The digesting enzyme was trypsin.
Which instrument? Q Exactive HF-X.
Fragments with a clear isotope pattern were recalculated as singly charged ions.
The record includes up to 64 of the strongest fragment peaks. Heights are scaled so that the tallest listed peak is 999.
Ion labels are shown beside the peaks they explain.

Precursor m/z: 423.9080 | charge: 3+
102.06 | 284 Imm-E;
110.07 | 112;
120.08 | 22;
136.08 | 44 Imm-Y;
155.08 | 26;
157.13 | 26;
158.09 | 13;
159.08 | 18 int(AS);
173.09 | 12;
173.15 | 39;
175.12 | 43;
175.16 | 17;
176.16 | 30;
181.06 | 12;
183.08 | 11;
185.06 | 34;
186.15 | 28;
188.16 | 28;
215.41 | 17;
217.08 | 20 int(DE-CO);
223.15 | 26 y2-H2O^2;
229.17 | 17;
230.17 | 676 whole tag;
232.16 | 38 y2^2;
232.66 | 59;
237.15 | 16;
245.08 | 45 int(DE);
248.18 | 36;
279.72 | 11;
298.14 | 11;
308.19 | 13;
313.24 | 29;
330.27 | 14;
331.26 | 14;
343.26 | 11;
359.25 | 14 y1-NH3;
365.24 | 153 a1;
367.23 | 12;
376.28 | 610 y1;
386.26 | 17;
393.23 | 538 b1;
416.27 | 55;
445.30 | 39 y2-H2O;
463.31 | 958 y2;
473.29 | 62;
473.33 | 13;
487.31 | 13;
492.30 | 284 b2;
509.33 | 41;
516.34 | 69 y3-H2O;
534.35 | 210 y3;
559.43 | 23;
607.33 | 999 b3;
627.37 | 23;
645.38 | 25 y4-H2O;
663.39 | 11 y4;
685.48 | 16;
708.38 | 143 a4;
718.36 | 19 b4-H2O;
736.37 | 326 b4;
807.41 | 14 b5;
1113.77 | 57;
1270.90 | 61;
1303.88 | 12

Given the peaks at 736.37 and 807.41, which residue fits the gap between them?
The peaks are 71.04 apart, matching alanine (A) with residue mass 71.04.

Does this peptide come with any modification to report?
Yes. Mods: a TMT 6/10/11-plex tag on the N-terminus and a TMT 6/10/11-plex tag on K7.

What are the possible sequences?
[+229.1629]-YVDEASK[+229.1629]
Conf.: near certain
Not ruled out: n/a

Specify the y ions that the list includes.
y1, y2, y3 and y4.